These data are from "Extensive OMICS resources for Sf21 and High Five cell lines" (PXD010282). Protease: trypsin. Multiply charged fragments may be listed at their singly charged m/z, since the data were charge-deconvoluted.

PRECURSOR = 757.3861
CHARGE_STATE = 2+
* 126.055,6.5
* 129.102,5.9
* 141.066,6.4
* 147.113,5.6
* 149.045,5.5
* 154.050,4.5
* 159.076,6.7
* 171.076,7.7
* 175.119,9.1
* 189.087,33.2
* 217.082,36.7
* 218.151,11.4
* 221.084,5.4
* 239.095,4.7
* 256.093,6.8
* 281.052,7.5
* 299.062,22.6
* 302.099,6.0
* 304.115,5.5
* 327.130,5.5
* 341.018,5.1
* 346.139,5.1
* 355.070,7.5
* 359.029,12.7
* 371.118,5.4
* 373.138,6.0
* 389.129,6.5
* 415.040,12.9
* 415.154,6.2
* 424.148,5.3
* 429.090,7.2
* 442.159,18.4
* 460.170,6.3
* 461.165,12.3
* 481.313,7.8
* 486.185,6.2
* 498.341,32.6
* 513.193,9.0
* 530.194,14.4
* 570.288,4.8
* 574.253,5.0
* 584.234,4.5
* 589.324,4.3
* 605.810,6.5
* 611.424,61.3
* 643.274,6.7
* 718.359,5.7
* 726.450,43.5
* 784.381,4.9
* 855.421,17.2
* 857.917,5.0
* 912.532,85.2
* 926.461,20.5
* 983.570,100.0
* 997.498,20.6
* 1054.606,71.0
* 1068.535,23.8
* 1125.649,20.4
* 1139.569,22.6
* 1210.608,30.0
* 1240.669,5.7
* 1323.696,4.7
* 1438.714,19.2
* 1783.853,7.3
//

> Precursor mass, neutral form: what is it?
A neutral mass of 1512.758 Da follows from (m/z − 1.00728) × 2.

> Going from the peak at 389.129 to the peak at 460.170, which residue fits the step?
Taking the difference yields 71.041, in agreement with alanine (A), residue mass 71.037.

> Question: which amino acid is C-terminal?
R (arginine).

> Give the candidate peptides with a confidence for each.
GTDDAAAWDLPLLR
ID confidence: 99%

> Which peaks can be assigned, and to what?
y1 at 175.12 | y4 at 498.34 | y5 at 611.42 | y6 at 726.45 | y7 at 912.53 | y8 at 983.57 | y9 at 1054.61 | y10 at 1125.65 | y11 at 1240.67 | b2 at 159.08 | b4 at 389.13 | b5 at 460.17 | y4-NH3 at 481.31 | b2-H2O at 141.07 | b3-H2O at 256.09 | b4-H2O at 371.12 | b5-H2O at 442.16 | b6-H2O at 513.19 | b7-H2O at 584.23 | internal TD-CO at 189.09 | internal TD at 217.08 | internal DDA at 302.10 | internal DDAA at 373.14